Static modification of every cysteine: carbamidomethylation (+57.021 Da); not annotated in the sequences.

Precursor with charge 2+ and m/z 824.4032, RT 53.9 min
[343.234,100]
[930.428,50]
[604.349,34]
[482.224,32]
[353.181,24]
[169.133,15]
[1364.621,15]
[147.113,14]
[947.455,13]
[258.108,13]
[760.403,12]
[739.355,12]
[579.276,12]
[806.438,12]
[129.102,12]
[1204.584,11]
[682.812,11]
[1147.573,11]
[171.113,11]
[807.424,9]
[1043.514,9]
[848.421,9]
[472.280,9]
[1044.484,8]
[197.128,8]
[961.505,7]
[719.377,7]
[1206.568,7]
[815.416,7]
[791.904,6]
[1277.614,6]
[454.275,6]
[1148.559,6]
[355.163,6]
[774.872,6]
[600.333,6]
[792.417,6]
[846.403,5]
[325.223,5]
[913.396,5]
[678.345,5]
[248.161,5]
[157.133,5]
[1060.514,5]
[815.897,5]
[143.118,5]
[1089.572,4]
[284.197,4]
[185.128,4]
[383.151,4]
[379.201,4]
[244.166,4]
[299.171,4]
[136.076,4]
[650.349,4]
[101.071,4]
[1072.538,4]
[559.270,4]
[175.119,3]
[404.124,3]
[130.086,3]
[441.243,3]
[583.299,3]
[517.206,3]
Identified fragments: 147.113: y1 +K; 248.161: y2 +T; 379.201: y3 +M; 604.349: y5 +PK; 719.377: y6 +D; 848.421: y7 +E; 961.505: y8 +L; 1089.572: y9 +Q; 1204.584: y10 +D; 1364.621: y11 +C; 682.812: y11(2+); 739.355: y12(2+) +I; 774.872: y13(2+) +A; 171.113: b2 +VA; 284.197: b3 +I; 129.102: y1-H2O; 130.086: y1-NH3; 1072.538: y9-NH3; 143.118: a2; 815.897: precursor-NH3(2+); 404.124: internal CDQ; 517.206: internal ICDQ; 101.071: immonium Q
Ranking: {"VAICDQLEDPKMTK": "90%"}
Modifications: only the fixed ones
Chemical formula: C69H118N18O24S2
Calculated mass: 1646.8008 Da
Precursor error: -5.4 ppm
Intensity explained: 30%
Bond coverage: 12 of 13
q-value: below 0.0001
Neutral mass: 1646.792 Da

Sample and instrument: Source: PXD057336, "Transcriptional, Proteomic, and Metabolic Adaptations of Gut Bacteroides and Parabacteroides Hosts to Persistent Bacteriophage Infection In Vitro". Proteolysis was carried out with trypsin. Tandem mass spectra were obtained on Orbitrap Exploris 480 by means of HCD fragmentation.